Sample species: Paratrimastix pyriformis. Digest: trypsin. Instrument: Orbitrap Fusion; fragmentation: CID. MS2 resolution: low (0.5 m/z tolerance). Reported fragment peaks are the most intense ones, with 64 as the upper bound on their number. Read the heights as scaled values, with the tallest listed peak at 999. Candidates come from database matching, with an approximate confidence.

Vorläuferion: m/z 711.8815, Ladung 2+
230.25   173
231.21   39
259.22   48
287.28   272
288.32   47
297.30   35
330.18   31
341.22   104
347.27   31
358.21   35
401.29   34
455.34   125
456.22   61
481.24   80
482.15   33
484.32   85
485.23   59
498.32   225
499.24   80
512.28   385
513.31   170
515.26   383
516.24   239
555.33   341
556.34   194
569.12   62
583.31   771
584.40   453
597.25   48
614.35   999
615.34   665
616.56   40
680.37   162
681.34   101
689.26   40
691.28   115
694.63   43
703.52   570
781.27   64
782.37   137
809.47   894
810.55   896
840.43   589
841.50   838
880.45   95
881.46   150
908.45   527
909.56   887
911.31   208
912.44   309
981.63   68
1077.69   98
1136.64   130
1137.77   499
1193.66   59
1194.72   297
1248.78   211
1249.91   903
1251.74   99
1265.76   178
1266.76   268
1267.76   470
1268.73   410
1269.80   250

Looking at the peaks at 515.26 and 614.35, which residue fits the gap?
It works out to 99.09, which fits valine (V) (residue mass 99.07).

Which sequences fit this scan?
(+229.16)-GPQAPEVPAGDR (99%)

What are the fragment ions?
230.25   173 unknown
231.21   39 unknown
259.22   48 a1
287.28   272 b1
288.32   47 unknown
297.30   35 unknown
330.18   31 y3-NH3
341.22   104 unknown
347.27   31 y3
358.21   35 unknown
401.29   34 y4-NH3
455.34   125 unknown
456.22   61 unknown
481.24   80 unknown
482.15   33 unknown
484.32   85 a3
485.23   59 unknown
498.32   225 y5-NH3
499.24   80 y5-NH3 iso1
512.28   385 b3
513.31   170 b3 iso1
515.26   383 y5
516.24   239 unknown
555.33   341 a4
556.34   194 unknown
569.12   62 unknown
583.31   771 b4
584.40   453 unknown
597.25   48 y6-NH3
614.35   999 y6
615.34   665 unknown
616.56   40 unknown
680.37   162 b5
681.34   101 unknown
689.26   40 unknown
691.28   115 unknown
694.63   43 unknown
703.52   570 unknown
781.27   64 unknown
782.37   137 unknown
809.47   894 b6
810.55   896 unknown
840.43   589 y8
841.50   838 unknown
880.45   95 unknown
881.46   150 unknown
908.45   527 b7
909.56   887 unknown
911.31   208 y9
912.44   309 unknown
981.63   68 unknown
1077.69   98 unknown
1136.64   130 y11
1137.77   499 unknown
1193.66   59 unknown
1194.72   297 unknown
1248.78   211 b11
1249.91   903 unknown
1251.74   99 unknown
1265.76   178 unknown
1266.76   268 unknown
1267.76   470 unknown
1268.73   410 unknown
1269.80   250 unknown